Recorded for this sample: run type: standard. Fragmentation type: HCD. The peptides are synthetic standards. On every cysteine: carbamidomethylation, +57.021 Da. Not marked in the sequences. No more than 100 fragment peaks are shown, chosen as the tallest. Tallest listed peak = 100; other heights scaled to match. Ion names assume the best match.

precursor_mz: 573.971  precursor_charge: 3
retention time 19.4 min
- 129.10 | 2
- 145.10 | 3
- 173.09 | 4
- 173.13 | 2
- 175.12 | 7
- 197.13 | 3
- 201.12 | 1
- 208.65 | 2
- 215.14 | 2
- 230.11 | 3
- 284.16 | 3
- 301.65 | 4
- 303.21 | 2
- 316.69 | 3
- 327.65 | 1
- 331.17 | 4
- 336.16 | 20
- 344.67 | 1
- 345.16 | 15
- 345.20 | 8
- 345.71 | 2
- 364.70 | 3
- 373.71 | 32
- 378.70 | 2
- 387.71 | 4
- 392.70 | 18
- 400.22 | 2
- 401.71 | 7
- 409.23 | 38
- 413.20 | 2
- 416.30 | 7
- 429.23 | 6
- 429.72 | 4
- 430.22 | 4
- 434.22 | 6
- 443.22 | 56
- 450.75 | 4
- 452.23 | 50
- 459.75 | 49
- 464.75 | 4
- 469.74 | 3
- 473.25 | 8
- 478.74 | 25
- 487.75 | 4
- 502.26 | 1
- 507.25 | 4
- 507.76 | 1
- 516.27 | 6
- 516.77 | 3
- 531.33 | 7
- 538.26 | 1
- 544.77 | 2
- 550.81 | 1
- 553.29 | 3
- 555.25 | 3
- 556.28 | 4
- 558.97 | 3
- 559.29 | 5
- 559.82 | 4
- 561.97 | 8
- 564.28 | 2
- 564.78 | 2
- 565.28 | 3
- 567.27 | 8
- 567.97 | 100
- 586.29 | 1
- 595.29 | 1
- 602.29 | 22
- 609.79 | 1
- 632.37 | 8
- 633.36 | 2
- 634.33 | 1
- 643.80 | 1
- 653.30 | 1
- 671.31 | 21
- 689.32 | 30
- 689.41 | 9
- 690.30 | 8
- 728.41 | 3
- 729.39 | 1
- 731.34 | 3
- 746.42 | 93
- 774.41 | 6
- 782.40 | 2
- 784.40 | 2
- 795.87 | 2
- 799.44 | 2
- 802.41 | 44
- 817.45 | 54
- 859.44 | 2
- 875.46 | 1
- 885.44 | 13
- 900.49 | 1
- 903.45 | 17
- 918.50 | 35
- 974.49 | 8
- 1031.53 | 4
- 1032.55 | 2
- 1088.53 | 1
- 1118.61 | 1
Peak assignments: 175.12 (y1), 303.21 (y2), 416.30 (y3), 208.65 (y3++), 531.33 (y4), 632.37 (y5), 316.69 (y5++), 345.20 (y6++), 746.42 (y7), 373.71 (y7++), 817.45 (y8), 409.23 (y8++), 918.50 (y9), 459.75 (y9++), 1118.61 (y11), 559.82 (y11++), 782.40 (y15++), 473.25 (b4), 602.29 (b5), 301.65 (b5++), 689.32 (b6), 345.16 (b6++), 802.41 (b7), 401.71 (b7++), 903.45 (b8), 452.23 (b8++), 974.49 (b9), 487.75 (b9++), 1088.53 (b11), 544.77 (b11++), 595.29 (b12++), 728.41 (y7-H2O), 729.39 (y7-NH3), 364.70 (y7-H2O++), 799.44 (y8-H2O), 400.22 (y8-H2O++), 900.49 (y9-H2O), 450.75 (y9-H2O++), 550.81 (y11-H2O++), 671.31 (b6-H2O), 336.16 (b6-H2O++), 784.40 (b7-H2O), 392.70 (b7-H2O++), 885.44 (b8-H2O), 443.22 (b8-H2O++), 478.74 (b9-H2O++), 507.25 (b10-H2O++), 586.29 (b12-H2O++), 643.80 (b13-H2O++), 774.41 (a7), 875.46 (a8), 567.97 (p-H2O+++), 145.10 (int. TA-CO), 173.09 (int. TA), 173.13 (int. SL-CO), 197.13 (int. LT-H2O), 201.12 (int. SL), 215.14 (int. LT), 230.11 (int. TQ)
Candidates, best first:
1) RSTQESLTAGGTDLKR - confident, 99%
Modified residues: none | Bond coverage: 13 of 15 | Observed mass: 1718.891 Da | Residues whose order the peaks leave open: S2-Q4